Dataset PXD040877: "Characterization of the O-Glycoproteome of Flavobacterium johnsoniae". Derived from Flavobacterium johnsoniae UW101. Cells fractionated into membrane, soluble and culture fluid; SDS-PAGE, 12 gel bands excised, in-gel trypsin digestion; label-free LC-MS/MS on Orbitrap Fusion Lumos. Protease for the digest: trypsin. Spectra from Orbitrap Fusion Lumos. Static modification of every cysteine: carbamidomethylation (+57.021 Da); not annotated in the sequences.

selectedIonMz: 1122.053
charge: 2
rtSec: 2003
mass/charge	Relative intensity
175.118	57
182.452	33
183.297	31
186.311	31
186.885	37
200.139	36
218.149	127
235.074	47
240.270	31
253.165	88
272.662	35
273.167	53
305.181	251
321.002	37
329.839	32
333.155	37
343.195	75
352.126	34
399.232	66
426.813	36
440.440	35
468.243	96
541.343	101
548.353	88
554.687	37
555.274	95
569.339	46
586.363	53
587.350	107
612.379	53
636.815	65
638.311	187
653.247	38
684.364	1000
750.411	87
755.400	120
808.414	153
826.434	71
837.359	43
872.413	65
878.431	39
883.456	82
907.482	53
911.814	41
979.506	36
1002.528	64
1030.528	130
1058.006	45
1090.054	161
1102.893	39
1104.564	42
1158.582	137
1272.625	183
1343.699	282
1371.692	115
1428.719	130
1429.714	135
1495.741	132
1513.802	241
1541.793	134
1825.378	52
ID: LREGLDAAGFQNVGIM(+15.99)SYSAK (99%)
Formula: C97H155N27O32S; Theoretical neutral mass: 2242.1052 Da; Share of listed intensity explained: 77%; Protein: Delta-aminolevulinic acid dehydratase (Fjoh_0957, A5FLC6); Position in protein: 176-196; Species: Flavobacterium johnsoniae; Measured neutral mass: 2242.091 Da; Residues the ladder does not order: L1-E3, G4-L5, A20-K21
Annotated peaks: 200.139 y2-H2O, 218.149 y2, 235.074 internal M(+15.99)S, 253.165 b2-NH3, 305.181 y3, 333.155 internal GFQ, 399.232 b3, 468.243 y4, 541.343 a5, 555.274 y5, 569.339 b5, 636.815 b12(2+), 638.311 y6-CH4SO, 684.364 b6, 755.400 b7, 808.414 y8-CH4SO, 826.434 b8, 872.413 y8, 883.456 b9, 907.482 y9-CH4SO, 1002.528 a10, 1030.528 b10, 1090.054 precursor-CH4SO(2+), 1158.582 b11, 1272.625 b12, 1343.699 a13, 1371.692 b13, 1428.719 b14, 1429.714 b14 iso1, 1495.741 y15-CH4SO, 1513.802 a15, 1541.793 b15